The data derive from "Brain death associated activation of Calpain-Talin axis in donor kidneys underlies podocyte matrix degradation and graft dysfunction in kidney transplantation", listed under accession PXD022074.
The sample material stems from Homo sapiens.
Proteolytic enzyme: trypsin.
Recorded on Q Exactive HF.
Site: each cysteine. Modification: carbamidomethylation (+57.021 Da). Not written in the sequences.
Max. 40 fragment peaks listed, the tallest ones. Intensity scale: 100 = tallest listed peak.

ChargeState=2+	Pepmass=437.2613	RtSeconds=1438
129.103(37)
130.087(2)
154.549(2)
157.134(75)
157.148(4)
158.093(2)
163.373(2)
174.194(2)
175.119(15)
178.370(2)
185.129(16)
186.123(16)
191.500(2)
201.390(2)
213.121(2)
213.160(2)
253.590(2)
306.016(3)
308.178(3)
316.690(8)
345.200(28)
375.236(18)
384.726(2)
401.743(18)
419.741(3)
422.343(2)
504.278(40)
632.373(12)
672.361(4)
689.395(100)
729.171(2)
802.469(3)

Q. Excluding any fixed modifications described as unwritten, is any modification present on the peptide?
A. No, none.

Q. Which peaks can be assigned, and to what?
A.
157.134,a2+
158.093,y1-NH3+
175.119,y1+
185.129,b2+
186.123,int. GK
308.178,y5-NH3++
316.690,y5++
345.200,y6++
375.236,y3+
401.743,y7++
504.278,y4+
632.373,y5+
672.361,y6-NH3+
689.395,y6+

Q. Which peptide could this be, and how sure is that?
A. ALGKESLR - firm, 99%

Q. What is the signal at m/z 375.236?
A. The ion observed at m/z 375.236 is y3+. It represents the last 3 residues (SLR), charge 1+.